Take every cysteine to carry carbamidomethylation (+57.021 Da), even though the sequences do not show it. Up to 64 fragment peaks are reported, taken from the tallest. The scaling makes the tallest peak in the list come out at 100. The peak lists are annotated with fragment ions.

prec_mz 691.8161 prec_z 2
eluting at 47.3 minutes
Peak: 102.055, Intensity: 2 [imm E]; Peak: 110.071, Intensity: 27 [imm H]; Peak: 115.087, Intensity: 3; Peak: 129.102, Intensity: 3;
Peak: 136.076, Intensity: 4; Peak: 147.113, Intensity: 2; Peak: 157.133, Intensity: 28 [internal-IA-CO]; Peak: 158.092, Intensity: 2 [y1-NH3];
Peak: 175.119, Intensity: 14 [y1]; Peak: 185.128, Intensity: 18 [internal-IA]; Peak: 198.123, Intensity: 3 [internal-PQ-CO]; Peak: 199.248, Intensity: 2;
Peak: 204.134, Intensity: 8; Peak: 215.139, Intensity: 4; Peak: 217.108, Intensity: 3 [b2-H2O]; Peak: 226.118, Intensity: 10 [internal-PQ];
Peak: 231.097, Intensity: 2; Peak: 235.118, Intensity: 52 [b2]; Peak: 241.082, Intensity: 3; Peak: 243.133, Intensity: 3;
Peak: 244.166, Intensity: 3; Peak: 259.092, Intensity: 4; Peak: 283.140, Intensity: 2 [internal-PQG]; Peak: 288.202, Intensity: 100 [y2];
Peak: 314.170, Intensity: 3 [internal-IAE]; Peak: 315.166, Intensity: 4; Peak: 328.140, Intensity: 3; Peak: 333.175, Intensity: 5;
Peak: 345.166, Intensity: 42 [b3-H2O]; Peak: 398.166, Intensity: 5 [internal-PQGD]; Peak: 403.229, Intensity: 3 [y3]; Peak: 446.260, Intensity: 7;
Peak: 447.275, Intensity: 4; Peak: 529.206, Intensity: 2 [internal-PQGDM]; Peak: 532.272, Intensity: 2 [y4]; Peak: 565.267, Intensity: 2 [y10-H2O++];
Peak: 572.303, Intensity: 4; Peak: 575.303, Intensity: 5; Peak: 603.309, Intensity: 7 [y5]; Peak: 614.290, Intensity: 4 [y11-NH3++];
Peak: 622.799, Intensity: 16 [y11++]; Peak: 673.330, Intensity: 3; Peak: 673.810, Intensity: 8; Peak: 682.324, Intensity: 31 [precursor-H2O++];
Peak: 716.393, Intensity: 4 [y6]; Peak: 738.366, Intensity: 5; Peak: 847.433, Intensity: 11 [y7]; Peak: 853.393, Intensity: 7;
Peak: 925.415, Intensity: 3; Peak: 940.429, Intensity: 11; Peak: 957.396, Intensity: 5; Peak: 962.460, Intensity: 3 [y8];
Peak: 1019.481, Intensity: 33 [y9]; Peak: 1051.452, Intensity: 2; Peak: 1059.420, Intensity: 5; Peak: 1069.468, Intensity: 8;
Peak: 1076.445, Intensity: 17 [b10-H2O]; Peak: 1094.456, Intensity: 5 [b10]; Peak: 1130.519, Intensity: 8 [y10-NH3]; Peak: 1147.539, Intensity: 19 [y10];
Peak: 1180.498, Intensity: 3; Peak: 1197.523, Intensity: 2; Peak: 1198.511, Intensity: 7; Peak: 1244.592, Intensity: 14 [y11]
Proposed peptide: HPQGDMIAEDIR as its M+1 isotope
Assignment confidence: probable
Other candidates: none in contention
Mods: none; Molecular formula: C57H92N18O20S; Monoisotopic mass: 1380.6456 Da; Backbone bonds with an ion: 11 of 11; From protein: Periplakin (PPL, O60437)

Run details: The sample analysed here came from Homo sapiens. The sample was digested using trypsin. MS/MS fragmentation: HCD.